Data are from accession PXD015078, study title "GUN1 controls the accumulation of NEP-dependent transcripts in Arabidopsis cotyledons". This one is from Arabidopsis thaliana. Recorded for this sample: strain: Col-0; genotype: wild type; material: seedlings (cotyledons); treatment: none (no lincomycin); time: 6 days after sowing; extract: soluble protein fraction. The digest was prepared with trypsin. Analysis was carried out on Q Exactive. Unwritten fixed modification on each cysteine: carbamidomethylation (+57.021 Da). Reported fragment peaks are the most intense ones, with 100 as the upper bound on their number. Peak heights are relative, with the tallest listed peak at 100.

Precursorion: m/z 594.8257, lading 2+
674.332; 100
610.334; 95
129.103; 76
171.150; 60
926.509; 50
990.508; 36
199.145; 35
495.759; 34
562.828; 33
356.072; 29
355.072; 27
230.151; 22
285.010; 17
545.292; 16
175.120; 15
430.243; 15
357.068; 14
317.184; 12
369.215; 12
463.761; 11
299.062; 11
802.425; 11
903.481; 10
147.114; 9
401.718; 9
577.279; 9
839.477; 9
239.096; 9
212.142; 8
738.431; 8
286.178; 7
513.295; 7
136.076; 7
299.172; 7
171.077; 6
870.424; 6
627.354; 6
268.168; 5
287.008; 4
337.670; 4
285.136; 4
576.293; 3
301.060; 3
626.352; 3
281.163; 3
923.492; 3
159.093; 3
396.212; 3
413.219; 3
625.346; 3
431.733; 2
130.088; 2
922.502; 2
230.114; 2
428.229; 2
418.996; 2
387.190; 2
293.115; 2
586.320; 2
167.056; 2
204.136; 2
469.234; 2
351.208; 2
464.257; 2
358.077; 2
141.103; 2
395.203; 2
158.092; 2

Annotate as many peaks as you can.
175.12: y1 +R; 430.24: y4 +PGT; 577.28: y5 +M(ox); 674.33: y6 +P; 337.67: y6 2+; 802.43: y7 +K; 401.72: y7 2+; 903.48: y8 +T; 990.51: y9 +S; 495.76: y9 2+; 545.29: y10 2+ +V; 199.15: b2 +VV; 286.18: b3 +S; 158.09: y1-NH3; 413.22: y4-NH3; 610.33: y6-CH4SO; 738.43: y7-CH4SO; 839.48: y8-CH4SO; 926.51: y9-CH4SO; 463.76: y9-CH4SO 2+; 513.30: y10-CH4SO 2+; 268.17: b3-H2O; 369.22: b4-H2O; 171.15: a2; 562.83: precursor-CH4SO 2+; 212.14: TK-H2O internal; 230.15: TK internal; 299.17: STK-H2O internal; 317.18: STK internal

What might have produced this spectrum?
{"VVSTKPM(ox)PGTR": "99%"}

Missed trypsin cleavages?
No missed cleavages.

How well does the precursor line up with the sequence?
The error is +3.0 ppm relative to the theoretical m/z of 594.8239.

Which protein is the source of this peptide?
Glycerate dehydrogenase HPR, peroxisomal (HPR, Q9C9W5), residues 18 to 28 (other genes whose proteins hold it: 2).